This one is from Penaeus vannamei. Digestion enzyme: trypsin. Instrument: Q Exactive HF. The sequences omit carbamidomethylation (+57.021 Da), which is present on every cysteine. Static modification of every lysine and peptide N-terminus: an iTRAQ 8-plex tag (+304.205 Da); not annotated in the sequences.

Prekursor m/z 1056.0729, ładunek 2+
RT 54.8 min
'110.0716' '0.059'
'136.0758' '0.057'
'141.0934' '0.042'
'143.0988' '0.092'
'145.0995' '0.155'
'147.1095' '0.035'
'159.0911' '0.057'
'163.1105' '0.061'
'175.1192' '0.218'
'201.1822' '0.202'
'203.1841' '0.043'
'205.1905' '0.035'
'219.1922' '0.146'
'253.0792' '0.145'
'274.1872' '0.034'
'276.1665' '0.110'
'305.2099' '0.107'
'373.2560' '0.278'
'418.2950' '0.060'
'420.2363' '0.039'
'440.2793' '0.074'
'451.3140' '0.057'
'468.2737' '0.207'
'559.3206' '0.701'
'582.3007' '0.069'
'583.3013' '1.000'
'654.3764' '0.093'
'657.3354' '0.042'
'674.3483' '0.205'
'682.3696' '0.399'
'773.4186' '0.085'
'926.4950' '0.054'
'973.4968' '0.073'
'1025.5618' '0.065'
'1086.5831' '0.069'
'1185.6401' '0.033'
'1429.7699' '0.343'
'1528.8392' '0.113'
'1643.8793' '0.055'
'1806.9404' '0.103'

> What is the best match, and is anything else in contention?
YDVPFVLAEVN[+0.9840]ADVVR (prob. 99%)

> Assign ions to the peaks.
imm. Y 136.0758; y1 175.1192; y2 274.1872; y3 373.2560; a1 440.2793; b1 468.2737; y5 559.3206; b2 583.3013; a3 654.3764; y6 674.3483; b3 682.3696; y7 773.4186; b5 926.4950; y9 973.4968; b6 1025.5618; y10 1086.5831; y11 1185.6401; y13 1429.7699; y14 1528.8392; y15 1643.8793

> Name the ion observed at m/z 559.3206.
Assignment for m/z 559.3206: y5, i.e. the last 5 residues (ADVVR), charge 1+.

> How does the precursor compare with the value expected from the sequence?
m/z calculated: 1056.0699. Resulting error: +2.8 ppm.

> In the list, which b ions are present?
b1, b2, b3, b5 and b6.

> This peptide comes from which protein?
protein-glutamine gamma-glutamyltransferase (A8QL63), residues 444 to 459 (shared; other genes: 1).